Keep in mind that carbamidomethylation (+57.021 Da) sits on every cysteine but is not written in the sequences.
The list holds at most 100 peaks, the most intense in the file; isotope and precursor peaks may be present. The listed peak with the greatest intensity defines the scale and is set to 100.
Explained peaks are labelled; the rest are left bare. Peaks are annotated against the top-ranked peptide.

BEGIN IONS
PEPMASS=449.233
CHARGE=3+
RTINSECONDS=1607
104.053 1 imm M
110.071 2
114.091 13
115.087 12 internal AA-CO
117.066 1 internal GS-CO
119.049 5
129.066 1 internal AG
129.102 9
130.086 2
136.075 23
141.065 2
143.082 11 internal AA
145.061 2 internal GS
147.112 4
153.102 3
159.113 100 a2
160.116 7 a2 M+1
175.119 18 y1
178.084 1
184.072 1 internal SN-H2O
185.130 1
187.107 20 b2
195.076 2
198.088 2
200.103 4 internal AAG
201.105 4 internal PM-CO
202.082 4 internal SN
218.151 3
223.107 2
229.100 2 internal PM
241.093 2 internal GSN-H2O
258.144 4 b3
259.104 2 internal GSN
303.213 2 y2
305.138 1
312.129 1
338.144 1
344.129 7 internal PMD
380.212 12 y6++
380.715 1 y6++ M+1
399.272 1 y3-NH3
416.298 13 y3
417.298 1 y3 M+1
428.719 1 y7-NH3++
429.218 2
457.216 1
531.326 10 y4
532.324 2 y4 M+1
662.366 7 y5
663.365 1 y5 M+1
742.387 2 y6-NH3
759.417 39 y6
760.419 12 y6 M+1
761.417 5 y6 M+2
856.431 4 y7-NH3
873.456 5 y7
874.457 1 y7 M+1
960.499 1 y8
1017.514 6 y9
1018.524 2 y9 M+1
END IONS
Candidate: SVAAGSNPMDLKR (99%)
PTMs: none
Molecular formula: C55H96N18O19S
Monoisotopic mass: 1344.6820 Da
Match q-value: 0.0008
From protein: Chaperonin GroEL (groEL, N0B5V0)
Location: 106-118
Observed mass: 1344.677 Da
Residues the ladder does not order: S1-V2

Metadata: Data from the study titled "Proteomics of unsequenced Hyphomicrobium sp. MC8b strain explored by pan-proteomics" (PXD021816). Sample origin: Hyphomicrobium sp. MC8b. Experimental condition: strain: MC8b; material: cells; medium: mineral minimal medium; time: exponential phase; genome: PRJEB40967. The protease here was trypsin. Mass spectrometer used: Q Exactive HF.